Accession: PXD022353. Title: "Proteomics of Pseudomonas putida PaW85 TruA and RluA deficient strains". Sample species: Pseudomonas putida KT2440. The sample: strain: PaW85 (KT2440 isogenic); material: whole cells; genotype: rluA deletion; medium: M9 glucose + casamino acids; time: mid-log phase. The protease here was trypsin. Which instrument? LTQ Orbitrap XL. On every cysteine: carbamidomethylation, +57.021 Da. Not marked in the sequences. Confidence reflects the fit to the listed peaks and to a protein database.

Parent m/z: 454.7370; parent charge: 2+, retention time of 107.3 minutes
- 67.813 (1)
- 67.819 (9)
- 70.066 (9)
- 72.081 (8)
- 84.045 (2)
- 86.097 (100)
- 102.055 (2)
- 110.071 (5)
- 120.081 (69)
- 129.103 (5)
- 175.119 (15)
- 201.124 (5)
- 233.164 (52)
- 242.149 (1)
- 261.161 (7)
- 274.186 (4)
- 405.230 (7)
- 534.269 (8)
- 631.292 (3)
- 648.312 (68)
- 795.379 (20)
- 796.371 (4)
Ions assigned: imm V 72.081 | imm E-H2O 84.045 | imm L/I 86.097 | imm E 102.055 | imm F 120.081 | y1 175.119 | a2 233.164 | b2 261.161 | y2 274.186 | y3 405.230 | y4 534.269 | y5-NH3 631.292 | y5 648.312 | y6 795.379
Potential peptides:
1. LFNEMVR	99%
Formula: C40H65N11O11S
Share of listed intensity explained: 90%
Species: Pseudomonas putida
Precursor neutral mass: 907.459 Da
Order not shown by the fragments: none